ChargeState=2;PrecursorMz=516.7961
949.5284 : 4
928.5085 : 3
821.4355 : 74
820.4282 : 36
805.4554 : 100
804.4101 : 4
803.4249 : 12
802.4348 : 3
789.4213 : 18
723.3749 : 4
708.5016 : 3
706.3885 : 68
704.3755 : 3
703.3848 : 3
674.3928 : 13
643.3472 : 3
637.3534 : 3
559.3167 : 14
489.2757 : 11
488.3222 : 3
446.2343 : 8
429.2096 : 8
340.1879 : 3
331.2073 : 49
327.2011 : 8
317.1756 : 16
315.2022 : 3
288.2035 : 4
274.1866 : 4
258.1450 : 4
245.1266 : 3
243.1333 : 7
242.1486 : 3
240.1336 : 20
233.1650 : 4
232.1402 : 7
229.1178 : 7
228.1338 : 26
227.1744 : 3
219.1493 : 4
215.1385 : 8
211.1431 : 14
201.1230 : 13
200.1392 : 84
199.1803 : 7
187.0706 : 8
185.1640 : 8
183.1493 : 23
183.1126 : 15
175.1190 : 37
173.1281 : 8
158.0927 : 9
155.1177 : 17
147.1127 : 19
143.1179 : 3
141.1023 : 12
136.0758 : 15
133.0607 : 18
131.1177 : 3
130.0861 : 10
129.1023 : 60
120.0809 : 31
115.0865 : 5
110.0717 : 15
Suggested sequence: NIVFIDGVR [0.99]
Modifications: none; Calculated monoisotopic mass: 1031.5764 Da; Error: +1.2 ppm; Matched intensity: 46%; Source protein: acetyl-CoA C-acyltransferase (551775, A0A7M7RCD8); Precursor neutral mass: 1031.578 Da
Fragment annotation: imm. F (120.08) | y1-NH3 (158.09) | y1 (175.12) | a2 (200.14) | ID-CO internal (201.12) | b2 (228.13) | ID internal (229.12) | y2 (274.19) | b3 (327.20) | y3 (331.21) | y4-NH3 (429.21) | y4 (446.23) | y5 (559.32) | y6 (706.39) | y7 (805.46)

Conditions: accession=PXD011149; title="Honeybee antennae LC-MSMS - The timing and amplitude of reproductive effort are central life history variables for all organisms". Material from Apis mellifera was analysed. For digestion, trypsin was used. The data come from Q Exactive.